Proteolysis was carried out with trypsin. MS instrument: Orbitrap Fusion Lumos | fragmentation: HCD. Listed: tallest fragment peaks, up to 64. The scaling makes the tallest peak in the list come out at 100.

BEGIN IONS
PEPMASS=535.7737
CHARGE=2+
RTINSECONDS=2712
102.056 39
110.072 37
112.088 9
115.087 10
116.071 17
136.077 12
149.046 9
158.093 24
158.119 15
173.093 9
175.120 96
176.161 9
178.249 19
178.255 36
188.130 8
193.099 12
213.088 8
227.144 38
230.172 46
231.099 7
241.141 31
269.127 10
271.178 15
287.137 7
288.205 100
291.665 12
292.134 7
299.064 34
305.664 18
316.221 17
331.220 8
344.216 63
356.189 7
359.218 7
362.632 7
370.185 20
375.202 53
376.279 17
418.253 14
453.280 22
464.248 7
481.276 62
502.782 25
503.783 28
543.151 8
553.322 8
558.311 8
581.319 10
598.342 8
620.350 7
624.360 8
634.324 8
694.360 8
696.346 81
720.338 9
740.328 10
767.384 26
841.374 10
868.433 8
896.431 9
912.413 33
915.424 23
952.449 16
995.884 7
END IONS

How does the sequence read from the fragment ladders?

With a charge of 2+, the precursor at m/z 535.7737 amounts to 1069.533 Da as a neutral molecule.

From a start of water plus a proton (19.018), the y ions read from the C-terminal end:
y1 175.120: +156.102 = R
y3 375.202: +200.082 = a gap consistent with A + E
y(n) 740.328: +365.126 = a gap (residues unknown)
The last y ion falls 330.21 short of MH+, which corresponds to T with the terminal +229.16

b ladder, read from the N-terminal end, beginning with a proton (1.007):
b1 331.220: +330.213 = T with the terminal +229.16
b2 418.253: +87.033 = S
b3 581.319: +163.066 = Y
b4 696.346: +115.027 = D
b5 767.384: +71.038 = A
b6 896.431: +129.047 = E
Step from the final b ion to the whole peptide (MH+ - H2O): 156.10 = R

Matched to [TMT6plex]-TSYDAER, 1069.524 Da calc.

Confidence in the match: 95%
Annotated peaks:
ion	m/z
imm(E)	102.056
imm(R-NH3)	112.088
imm(Y)	136.077
y1-NH3	158.093
y1	175.120
whole tag	230.172
y2-NH3	287.137
b1	331.220
y3	375.202
b2	418.253
a3	553.322
b3	581.319
b4	696.346
y6	740.328
b5	767.384
a6	868.433
b6	896.431